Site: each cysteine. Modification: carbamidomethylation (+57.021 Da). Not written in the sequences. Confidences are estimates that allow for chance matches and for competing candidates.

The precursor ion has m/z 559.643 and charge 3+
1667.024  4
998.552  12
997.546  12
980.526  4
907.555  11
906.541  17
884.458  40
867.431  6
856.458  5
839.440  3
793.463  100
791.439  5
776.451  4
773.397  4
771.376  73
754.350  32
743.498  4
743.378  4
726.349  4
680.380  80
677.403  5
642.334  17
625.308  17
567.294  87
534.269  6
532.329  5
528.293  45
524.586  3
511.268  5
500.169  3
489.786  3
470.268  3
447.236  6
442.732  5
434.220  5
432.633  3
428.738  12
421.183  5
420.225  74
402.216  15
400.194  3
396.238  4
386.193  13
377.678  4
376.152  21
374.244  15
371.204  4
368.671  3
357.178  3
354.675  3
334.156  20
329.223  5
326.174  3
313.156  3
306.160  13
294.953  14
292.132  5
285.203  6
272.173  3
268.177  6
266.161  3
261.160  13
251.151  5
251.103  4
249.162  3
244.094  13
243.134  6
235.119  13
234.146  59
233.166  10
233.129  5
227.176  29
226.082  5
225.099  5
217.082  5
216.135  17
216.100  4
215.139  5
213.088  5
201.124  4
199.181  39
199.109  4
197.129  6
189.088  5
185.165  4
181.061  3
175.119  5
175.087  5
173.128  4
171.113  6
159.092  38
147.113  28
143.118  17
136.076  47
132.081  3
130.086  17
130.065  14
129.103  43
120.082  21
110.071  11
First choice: KRQDNEILIFWSK (almost certain)
Modifications: none
Elemental formula: C77H121N21O21
Monoisotopic mass: 1675.9046 Da
Matched intensity: 76%
Bond coverage: 10 of 12
Protein's organism: Homo sapiens
Neutral mass: 1675.907 Da
Residues the ladder does not order: K1-R2, Q3-D4
Peaks accounted for: 120.082 is immonium F, 129.103 is y1-H2O, 130.086 is y1-NH3, 147.113 is y1, 159.092 is immonium W, 199.181 is internal IL-CO, 215.139 is internal EI-CO, 216.100 is internal QD-CO, 216.135 is y2-H2O, 227.176 is internal IL, 233.166 is internal IF-CO, 234.146 is y2, 243.134 is internal EI, 244.094 is internal QD, 261.160 is internal IF, 268.177 is b2-NH3, 285.203 is b2, 306.160 is internal FW-CO, 313.156 is b5-NH3^2, 334.156 is internal FW, 357.178 is internal NEI, 374.244 is internal LIF, 377.678 is b6-NH3^2, 386.193 is b6^2, 396.238 is b3-NH3, 400.194 is internal RQD, 402.216 is y3-H2O, 420.225 is y3, 434.220 is b7-NH3^2, 442.732 is b7^2, 511.268 is b4-NH3, 528.293 is b4, 534.269 is internal IFWS, 567.294 is y4, 625.308 is b5-NH3, 642.334 is b5, 680.380 is y5, 743.378 is a6, 754.350 is b6-NH3, 771.376 is b6, 793.463 is y6, 867.431 is b7-NH3, 884.458 is b7, 906.541 is y7, 980.526 is b8-NH3, 997.546 is b8, 998.552 is b8 M+1

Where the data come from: Organism of origin: Homo sapiens. How were the ions fragmented? By HCD.